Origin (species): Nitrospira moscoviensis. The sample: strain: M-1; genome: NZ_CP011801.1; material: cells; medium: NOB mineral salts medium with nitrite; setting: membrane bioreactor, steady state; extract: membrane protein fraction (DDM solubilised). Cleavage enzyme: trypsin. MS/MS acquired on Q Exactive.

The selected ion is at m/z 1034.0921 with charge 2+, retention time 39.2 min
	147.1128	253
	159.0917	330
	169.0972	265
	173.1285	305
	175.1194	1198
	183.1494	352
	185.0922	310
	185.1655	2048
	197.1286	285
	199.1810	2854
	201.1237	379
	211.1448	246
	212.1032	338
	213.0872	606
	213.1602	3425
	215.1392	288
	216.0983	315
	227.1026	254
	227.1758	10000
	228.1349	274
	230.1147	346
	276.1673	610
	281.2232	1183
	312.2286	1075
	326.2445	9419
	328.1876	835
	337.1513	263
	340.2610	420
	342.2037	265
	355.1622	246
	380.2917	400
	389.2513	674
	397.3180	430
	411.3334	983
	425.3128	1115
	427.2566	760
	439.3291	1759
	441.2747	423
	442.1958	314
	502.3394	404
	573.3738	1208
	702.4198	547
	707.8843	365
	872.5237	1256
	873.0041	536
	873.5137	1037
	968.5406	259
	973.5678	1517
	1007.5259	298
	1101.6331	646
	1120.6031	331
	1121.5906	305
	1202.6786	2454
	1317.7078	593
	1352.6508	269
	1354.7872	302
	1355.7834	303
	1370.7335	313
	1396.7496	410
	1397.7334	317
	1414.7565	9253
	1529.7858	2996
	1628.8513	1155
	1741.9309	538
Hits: {"LLVLVDPDTQTGLEALLTR": 0.99}
PTMs: none; Intensity explained: 86%; Backbone bonds with an ion: 16 of 18; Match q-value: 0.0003; Organism: Nitrospira moscoviensis; Measured neutral mass: 2066.170 Da; Residues the ladder does not order: G12-L13
Ions assigned: 175.12 (y1), 276.17 (y2), 389.25 (y3), 502.34 (y4), 573.37 (y5), 702.42 (y6), 872.52 (y8), 973.57 (y9), 1101.63 (y10), 1202.68 (y11), 1317.71 (y12), 1414.76 (y13), 707.88 (y13++), 1529.79 (y14), 1628.85 (y15), 1741.93 (y16), 227.18 (b2), 326.24 (b3), 439.33 (b4), 1396.75 (y13-H2O), 1397.73 (y13-NH3), 968.54 (y18-H2O++), 199.18 (a2), 411.33 (a4), 185.09 (int DP-CO), 185.17 (int LV-CO), 197.13 (int LT-H2O), 212.10 (int TQ-H2O), 213.09 (int DP), 213.16 (int LV), 215.14 (int LT), 230.11 (int TQ), 312.23 (int VLV), 328.19 (int LVD), 425.31 (int LVLV), 427.26 (int VLVD), 442.20 (int PDTQ)